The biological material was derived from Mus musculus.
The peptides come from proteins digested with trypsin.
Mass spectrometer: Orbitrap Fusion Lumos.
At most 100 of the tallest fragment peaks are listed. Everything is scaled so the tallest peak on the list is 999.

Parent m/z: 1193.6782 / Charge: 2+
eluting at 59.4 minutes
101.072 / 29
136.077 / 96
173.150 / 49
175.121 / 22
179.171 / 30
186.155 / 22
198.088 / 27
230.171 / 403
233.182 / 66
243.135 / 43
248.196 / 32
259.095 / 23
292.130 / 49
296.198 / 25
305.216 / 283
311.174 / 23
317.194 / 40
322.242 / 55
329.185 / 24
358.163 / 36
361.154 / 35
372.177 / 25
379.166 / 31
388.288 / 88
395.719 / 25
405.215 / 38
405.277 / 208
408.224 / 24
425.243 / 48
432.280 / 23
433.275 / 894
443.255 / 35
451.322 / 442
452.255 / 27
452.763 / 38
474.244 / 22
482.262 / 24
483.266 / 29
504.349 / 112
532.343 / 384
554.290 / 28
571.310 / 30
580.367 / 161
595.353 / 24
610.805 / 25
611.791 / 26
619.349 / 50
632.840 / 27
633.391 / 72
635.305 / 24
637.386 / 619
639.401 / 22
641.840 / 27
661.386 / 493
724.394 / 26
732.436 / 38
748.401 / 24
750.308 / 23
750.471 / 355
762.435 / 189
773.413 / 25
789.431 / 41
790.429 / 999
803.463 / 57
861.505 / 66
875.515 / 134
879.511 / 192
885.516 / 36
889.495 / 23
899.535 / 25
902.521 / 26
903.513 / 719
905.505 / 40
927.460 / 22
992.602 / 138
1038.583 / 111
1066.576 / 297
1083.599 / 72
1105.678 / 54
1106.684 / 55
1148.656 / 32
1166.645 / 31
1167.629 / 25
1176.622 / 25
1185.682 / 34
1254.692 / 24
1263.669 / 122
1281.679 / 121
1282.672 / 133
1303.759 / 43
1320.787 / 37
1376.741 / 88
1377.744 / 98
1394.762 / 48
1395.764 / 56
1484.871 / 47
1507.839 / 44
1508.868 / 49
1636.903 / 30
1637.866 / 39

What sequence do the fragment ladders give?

The precursor at m/z 1193.6782, charge 2+, has a neutral mass of 2385.342 Da.

Series: y; read from: C-terminus; start: water plus a proton (19.018):
y1 451.322: +432.304 = K(+304.21)
y2 580.367: +129.045 = E
y3 637.386: +57.019 = G
y4 750.471: +113.085 = L/I
y5 879.511: +129.040 = E
y6 992.602: +113.091 = L/I
y7 1105.678: +113.076 = L/I
y9 1320.787: +215.109 = a gap that could be N + T, or Q + S
Delta (MH+ - last y): 1065.56 = a stretch of undetermined residues

The b ions, taken from the N-terminus, build up from a proton (1.007):
b1 433.275: +432.268 = Q with the terminal +304.21
b2 532.343: +99.068 = V
b3 661.386: +129.043 = E
b4 790.429: +129.043 = E
b5 903.513: +113.084 = L/I
b6 1066.576: +163.063 = Y
b8 1281.679: +215.103 = a gap that could be N + T, or Q + S
b9 1394.762: +113.083 = L/I
b10 1507.839: +113.077 = L/I

That gives (+304.21)-QVEELY{215.103}LLELGEK(+304.21); these steps do not settle the rest. Leu and Ile weigh the same, so both are written L.

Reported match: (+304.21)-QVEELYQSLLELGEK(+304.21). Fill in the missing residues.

- QS: calculated 215.091, observed 215.103
The peptide's calculated mass is 2385.329 Da.

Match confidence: 99%
Marked peaks: Imm-Q 101.072, Imm-Y 136.077, int(EL) 243.135, int(EE) 259.095, int(YQ) 292.130, cleaved tag 305.216, int(QSL-H2O) 311.174, int(QSL) 329.185, int(VEE) 358.163, int(YQS-H2O) 361.154, int(EEL) 372.177, int(YQS) 379.166, int(LYQ) 405.215, a1 405.277, b1 433.275, int(SLLE) 443.255, y1 451.322, a2 504.349, b2 532.343, y2 580.367, a3 633.391, y3 637.386, b3 661.386, y4 750.471, a4 762.435, b4 790.429, y5-H2O 861.505, a5 875.515, y5 879.511, b5 903.513, y6 992.602, a6 1038.583, b6 1066.576, y7 1105.678, y7 M+1 1106.684, b7-H2O 1176.622, b8-H2O 1263.669, b8 1281.679, b8 M+1 1282.672, y9-NH3 1303.759, y9 1320.787, b9-H2O 1376.741, b9-NH3 1377.744, b9 1394.762, b9 M+1 1395.764, b10 1507.839